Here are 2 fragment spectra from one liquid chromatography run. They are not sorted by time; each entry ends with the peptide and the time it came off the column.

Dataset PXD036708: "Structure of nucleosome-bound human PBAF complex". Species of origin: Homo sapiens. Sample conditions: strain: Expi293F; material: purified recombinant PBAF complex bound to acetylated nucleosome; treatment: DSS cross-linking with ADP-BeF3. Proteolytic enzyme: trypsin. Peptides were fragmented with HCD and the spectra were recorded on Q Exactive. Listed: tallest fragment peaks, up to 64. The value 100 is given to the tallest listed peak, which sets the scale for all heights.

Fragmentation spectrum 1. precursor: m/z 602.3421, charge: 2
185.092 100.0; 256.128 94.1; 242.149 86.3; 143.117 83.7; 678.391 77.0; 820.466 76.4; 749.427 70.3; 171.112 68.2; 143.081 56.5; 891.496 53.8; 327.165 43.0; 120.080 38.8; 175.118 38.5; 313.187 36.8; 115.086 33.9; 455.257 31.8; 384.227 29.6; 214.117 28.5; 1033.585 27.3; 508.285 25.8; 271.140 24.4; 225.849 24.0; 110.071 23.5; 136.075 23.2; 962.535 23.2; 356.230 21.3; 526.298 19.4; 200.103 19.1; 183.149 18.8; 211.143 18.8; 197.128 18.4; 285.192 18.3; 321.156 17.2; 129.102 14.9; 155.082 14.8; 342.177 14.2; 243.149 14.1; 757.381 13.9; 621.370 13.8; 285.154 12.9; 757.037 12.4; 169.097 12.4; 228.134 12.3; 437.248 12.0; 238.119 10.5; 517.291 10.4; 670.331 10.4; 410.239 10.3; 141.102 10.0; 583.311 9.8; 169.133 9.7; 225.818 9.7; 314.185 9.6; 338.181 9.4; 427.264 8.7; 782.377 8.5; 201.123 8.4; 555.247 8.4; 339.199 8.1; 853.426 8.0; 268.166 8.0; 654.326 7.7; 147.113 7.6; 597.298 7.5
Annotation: 175.118 y1+; 338.181 y2+; 437.248 y3+; 508.285 y4+; 621.370 y5+; 678.391 y6+; 749.427 y7+; 820.466 y8+; 891.496 y9+; 962.535 y10+; 1033.585 y11+; 517.291 y11++; 171.112 b2+; 242.149 b3+; 313.187 b4+; 384.227 b5+; 455.257 b6+; 526.298 b7+; 583.311 b8+; 321.156 y2-NH3+; 143.117 a2+; 285.192 a4+; 356.230 a5+; 427.264 a6+; 115.086 AA-CO internal; 143.081 AA internal; 200.103 AAG internal; 214.117 AAA internal; 271.140 AAAG internal; 285.154 AAAA internal; 136.075 imm Y
Top candidate: GIAAAAAGLAVYR
Reliability: 99%
tR = 109.1 min

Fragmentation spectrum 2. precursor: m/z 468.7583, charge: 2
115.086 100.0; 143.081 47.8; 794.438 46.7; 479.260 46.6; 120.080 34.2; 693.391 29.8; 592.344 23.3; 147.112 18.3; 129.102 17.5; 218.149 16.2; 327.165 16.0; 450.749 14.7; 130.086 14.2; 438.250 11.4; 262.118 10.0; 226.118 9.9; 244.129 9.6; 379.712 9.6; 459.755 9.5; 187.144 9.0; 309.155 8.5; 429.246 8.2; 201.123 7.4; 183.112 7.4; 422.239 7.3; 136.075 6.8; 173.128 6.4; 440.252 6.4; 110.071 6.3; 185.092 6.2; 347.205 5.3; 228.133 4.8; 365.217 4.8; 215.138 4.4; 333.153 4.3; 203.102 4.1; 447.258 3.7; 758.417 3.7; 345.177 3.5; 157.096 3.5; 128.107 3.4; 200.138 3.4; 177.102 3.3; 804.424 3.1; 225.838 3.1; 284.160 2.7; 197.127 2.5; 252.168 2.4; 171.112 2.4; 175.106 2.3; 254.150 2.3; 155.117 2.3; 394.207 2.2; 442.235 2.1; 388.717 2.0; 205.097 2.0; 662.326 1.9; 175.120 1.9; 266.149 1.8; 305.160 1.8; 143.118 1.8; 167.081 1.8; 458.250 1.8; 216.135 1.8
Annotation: 147.112 y1+; 218.149 y2+; 365.217 y3+; 422.239 y4+; 479.260 y5+; 592.344 y6+; 693.391 y7+; 794.438 y8+; 143.081 b1+; 244.129 b2+; 345.177 b3+; 129.102 y1-H2O+; 130.086 y1-NH3+; 200.138 y2-H2O+; 201.123 y2-NH3+; 347.205 y3-H2O+; 388.717 y8-H2O++; 226.118 b2-H2O+; 327.165 b3-H2O+; 440.252 b4-H2O+; 115.086 a1+; 216.135 a2+; 459.755 prec-H2O++; 143.118 LG-CO internal; 171.112 LG internal; 175.106 TT-CO internal; 177.102 GF-CO internal; 185.092 TT-H2O internal; 187.144 TL-CO internal; 197.127 TL-H2O internal; 203.102 TT internal; 205.097 GF internal; 215.138 TL internal; 228.133 LGG internal; 262.118 GGF internal; 333.153 GGFA internal; 120.080 imm F
Top candidate: [+43.0058]-VTTLGGFAK
Reliability: 90%
tR = 77.2 min